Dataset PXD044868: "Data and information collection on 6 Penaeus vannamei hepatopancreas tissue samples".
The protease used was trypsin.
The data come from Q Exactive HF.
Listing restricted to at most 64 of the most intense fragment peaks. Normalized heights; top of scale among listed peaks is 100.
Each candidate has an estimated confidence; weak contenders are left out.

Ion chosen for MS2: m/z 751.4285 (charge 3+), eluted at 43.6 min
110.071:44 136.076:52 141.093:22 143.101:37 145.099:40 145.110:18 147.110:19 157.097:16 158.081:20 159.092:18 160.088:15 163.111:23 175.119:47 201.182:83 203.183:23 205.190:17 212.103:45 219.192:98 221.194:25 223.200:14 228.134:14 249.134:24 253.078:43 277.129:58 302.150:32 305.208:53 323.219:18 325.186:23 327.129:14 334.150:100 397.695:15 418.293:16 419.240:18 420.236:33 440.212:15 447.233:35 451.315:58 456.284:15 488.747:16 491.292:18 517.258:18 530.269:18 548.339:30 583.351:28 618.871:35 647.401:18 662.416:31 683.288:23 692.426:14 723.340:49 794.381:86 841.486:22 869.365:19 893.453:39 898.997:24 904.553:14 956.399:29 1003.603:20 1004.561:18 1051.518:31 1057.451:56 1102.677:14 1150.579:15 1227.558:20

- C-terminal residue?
  Leucine or isoleucine, i.e. L/I.

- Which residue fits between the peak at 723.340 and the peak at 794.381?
  A residue mass of 71.037, that of alanine (A), matches the observed gap of 71.041.

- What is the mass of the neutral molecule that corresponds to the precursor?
  Taking the proton mass 1.00728 off the m/z and then multiplying by 3 gives 2251.264 Da.

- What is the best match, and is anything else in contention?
  [+304.2054]-DSTDAVTGVVK[+304.2054]DPNLL
Estimated confidence: very high

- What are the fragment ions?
  b1 at 420.236 | y4 at 456.284 | b4 at 723.340 | b5 at 794.381 | b11^2 at 841.486 | b6 at 893.453 | b12^2 at 898.997 | y6 at 1003.603 | b14^2 at 1004.561 | b8 at 1051.518 | y7 at 1102.677 | b9 at 1150.579

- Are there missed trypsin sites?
  The chain stayed uncut after K11, which makes 1.

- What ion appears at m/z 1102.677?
  It is y7 at m/z 1102.677: the last 7 residues (VKDPNLL), charge 1+.

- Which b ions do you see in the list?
  b1, b4, b5, b6, b8, b9, b11, b12 and b14.